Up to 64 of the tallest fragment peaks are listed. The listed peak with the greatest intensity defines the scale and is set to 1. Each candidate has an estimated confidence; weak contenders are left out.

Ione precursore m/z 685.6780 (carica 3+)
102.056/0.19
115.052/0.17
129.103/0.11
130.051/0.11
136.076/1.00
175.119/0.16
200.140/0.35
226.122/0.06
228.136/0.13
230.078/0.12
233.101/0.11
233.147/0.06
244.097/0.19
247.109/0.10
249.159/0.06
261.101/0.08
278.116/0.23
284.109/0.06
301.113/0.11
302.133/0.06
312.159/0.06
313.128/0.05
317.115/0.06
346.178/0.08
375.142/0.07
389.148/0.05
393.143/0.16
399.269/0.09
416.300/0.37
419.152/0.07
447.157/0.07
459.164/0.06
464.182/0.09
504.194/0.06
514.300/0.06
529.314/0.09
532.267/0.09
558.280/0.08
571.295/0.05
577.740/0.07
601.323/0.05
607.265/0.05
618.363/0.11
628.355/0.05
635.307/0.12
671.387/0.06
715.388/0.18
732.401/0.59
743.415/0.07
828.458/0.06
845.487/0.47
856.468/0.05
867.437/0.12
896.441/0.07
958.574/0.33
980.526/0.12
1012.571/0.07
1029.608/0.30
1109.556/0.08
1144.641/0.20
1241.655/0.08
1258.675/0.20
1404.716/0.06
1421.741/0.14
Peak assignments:
- y1 +R, 175.119
- y3 +KL, 416.300
- y5 +SD, 618.363
- y6 +N, 732.401
- y7 +I, 845.487
- y8 +L, 958.574
- y9 +A, 1029.608
- y10 +D, 1144.641
- y11 +N, 1258.675
- y12 +Y, 1421.741
- b2 +GG, 115.052
- b3 +E, 244.097
- y3-NH3, 399.269
- y3-NH3++, 200.140
- y4-NH3, 514.300
- y5-NH3, 601.323
- y7-NH3, 828.458
- y9-NH3, 1012.571
- y11-NH3, 1241.655
- y12-NH3, 1404.716
- b4-H2O, 389.148
- internal NI, 228.136
- internal ND, 230.078
- internal YN, 278.116
- internal NDA, 301.113
- internal YND, 393.143
- internal GEYN, 464.182
- immonium E, 102.056
- immonium Y, 136.076
Proposed peptides: {"GGEYNIYNDALINSDKLR": "99%"}
Chemical formula: C89H139N25O31
Share of listed intensity explained: 69%
Bonds covered: 12 of 17
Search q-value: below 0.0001
From protein: Cmt1 (cmt1, Q8NTG4)
Organism: Corynebacterium glutamicum

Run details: Organism of origin: Corynebacterium glutamicum ATCC 13032. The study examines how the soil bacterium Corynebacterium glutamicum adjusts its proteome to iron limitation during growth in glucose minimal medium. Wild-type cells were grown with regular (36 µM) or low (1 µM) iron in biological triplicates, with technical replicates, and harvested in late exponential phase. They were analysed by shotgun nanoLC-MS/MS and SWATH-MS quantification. Recorded for this sample: strain: ATCC 13032; genotype: wild type; material: cells; medium: glucose minimal medium; time: late exponential phase; treatment: regular iron; dose: 36 µM iron. Enzyme used for proteolysis: trypsin. Recorded on TripleTOF 6600.